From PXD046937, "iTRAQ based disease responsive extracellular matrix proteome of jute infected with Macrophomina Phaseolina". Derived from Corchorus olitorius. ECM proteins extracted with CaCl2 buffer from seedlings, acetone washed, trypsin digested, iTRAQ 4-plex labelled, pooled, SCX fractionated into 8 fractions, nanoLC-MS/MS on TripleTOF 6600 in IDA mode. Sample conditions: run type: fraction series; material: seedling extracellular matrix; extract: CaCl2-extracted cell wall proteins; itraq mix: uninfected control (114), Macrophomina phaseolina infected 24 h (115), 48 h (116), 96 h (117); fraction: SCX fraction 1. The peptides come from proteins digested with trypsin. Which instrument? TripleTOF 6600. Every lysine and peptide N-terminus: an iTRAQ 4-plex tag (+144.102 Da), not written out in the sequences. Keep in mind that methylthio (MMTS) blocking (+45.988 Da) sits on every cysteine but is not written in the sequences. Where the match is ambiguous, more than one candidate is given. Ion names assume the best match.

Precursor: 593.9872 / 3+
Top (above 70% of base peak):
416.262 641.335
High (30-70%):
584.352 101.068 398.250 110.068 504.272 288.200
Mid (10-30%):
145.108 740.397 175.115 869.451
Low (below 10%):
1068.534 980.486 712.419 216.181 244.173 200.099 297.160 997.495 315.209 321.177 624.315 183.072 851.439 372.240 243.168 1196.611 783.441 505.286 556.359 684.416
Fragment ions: 175.115 = y(1); 288.200 = y(2); 504.272 = y(4); 641.335 = y(5); 321.177 = y(5)^2+; 740.397 = y(6); 869.451 = y(7); 997.495 = y(8); 1068.534 = y(9); 1196.611 = y(10); 244.173 = b(1); 315.209 = b(2); 416.262 = b(3); 584.352 = b(5); 712.419 = b(6); 783.441 = b(7); 624.315 = y(5)-NH3; 851.439 = y(7)-H2O; 980.486 = y(8)-NH3; 398.250 = b(3)-H2O; 216.181 = a(1); 684.416 = a(6); 110.068 = imm(H); 145.108 = cleaved tag
Putative peptide: VATPAQAQEVHSELR
Confidence in the match: firm
Lower-ranked matches: nothing close
Molecular formula: C73[13C]3H126N23[15N]O25
Theoretical neutral mass: 1778.9397 Da
Explained intensity: 89%
Bonds covered: 12 of 14
Protein's organism: Corchorus olitorius
Neutral mass: 1778.940 Da
Order not shown by the fragments: P4-A5, S12-E13